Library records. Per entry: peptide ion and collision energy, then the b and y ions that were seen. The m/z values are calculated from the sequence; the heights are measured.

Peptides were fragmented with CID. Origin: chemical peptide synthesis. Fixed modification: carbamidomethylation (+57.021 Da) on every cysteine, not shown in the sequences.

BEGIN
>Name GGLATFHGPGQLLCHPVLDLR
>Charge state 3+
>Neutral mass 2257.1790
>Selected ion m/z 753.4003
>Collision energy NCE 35
         m/z       Height   Annotation
--------------------------------------
     288.203           16           y2
     425.251            3         y7++
     561.808            1         y9++
     568.796            3        b12++
     618.350            3        y10++
     625.338            3        b13++
     682.379            2        y11++
     684.346            6           b7
     705.353            2        b14++
     710.890            2        y12++
     712.435            8           y6
     741.368            6           b8
     773.883            5        b15++
     787.927           14        y14++
     822.409            2        b16++
     838.421            3           b9
     849.494            4           y7
     856.457           10        y15++
     871.943            1        b17++
     895.442            2          b10
     928.485            3        b18++
     929.991            3        y16++
     980.515            4        y17++
     985.999          100        b19++
    1009.525            4           y8
    1016.033            3        y18++
    1023.501            2          b11
    1042.541            2        b20++
    1136.585            1          b12
    1249.669            2          b13
    1409.699            1          b14
END

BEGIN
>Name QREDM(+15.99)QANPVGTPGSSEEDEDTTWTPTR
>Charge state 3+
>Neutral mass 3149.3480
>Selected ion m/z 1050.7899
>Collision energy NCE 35
         m/z       Height   Annotation
--------------------------------------
     373.219           10           y3
     474.267           16           y4
     495.209            2         b8++
     529.237            2           b4
     543.735            3         b9++
     593.269            3        b10++
     621.780            3        b11++
     660.346            8           y5
     672.304           11        b12++
     676.272            1           b5
     740.315            2        y12++
     761.394            6           y6
     783.831            3        y13++
     792.857            4        b15++
     804.331            2           b6
     827.347            2        y14++
     836.373            1        b16++
     862.442           10           y7
     875.368            8           b7
     900.894            3        b17++
     904.384          100        y16++
     954.908           11        y17++
     965.416            5        b18++
     977.469            6           y8
     983.419           26        y18++
     989.411           33           b8
    1022.929            2        b19++
    1032.953            8        y19++
    1081.480           66        y20++
    1087.451            2        b20++
    1106.511            8           y9
    1138.501            6        y21++
    1144.964            5        b21++
    1185.532           21          b10
    1195.488            3        b22++
    1221.538            6          y10
    1238.049            2        y23++
    1242.553            7          b11
    1246.012            2        b23++
    1311.567            4        y24++
    1339.051           11        b24++
    1343.601           23          b12
    1350.581            7          y11
    1389.575           12        b25++
    1479.623            4          y12
    1488.625            1        b27++
    1566.655            5          y13
    1584.707            2          b15
    1653.688            3          y14
    1710.709            3          y15
    1807.762           22          y16
    1908.809            1          y17
    1965.831            6          y18
END

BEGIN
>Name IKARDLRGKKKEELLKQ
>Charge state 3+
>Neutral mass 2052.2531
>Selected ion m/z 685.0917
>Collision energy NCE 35
         m/z       Height   Annotation
--------------------------------------
     275.171            3           y2
     469.325            1           b4
     519.830            1         b9++
     584.352           87           b5
     630.382            8           y5
     647.925            6        b11++
     678.920            1        y11++
     712.446            6        b12++
     735.462          100        y12++
     759.425            1           y6
     776.968            8        b13++
     833.510           21        b14++
     887.520            1           y7
     890.052           92        b15++
     954.099           55        b16++
END

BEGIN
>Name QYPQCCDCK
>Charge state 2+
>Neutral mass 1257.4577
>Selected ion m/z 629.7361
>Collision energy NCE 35
         m/z       Height   Annotation
--------------------------------------
     292.129            6           b2
     307.143           10           y2
     389.182            1           b3
     422.170            2           y3
     484.175          100         y7++
     517.241            1           b4
     565.707            1         y8++
     582.201            6           y4
     742.232           11           y5
     870.290            2           y6
     952.329            4           b7
     967.343           33           y7
END